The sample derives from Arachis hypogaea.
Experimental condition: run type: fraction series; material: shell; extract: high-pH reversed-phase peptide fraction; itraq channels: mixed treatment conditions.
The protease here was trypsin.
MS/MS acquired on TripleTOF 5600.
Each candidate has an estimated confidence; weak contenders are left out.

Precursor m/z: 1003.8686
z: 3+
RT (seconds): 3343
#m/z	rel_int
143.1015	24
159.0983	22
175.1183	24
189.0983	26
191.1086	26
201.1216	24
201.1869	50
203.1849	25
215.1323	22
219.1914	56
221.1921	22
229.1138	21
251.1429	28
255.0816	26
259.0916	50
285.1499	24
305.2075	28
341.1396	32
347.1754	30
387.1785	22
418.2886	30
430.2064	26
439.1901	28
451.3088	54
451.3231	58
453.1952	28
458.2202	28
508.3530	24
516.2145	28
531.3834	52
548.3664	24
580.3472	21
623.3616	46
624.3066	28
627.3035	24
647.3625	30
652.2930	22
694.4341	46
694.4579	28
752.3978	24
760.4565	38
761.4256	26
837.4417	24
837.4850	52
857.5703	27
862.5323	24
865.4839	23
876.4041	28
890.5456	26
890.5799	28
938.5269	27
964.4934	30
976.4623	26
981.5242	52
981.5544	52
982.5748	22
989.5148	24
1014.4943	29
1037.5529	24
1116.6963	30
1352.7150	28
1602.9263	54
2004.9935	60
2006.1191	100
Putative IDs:
1) [iTRAQ8plex]-LLYPVLLSNGNLLEEGDLEN[Deamidated]GK[iTRAQ8plex] | 0.60
Peak labels:
m/z 451.32: y1
m/z 531.38: b2
m/z 694.43: b3
m/z 623.36: y3
m/z 418.29: b1
m/z 305.21: whole tag
m/z 890.58: b5
m/z 1037.55: y7
m/z 752.40: y4
m/z 865.48: y5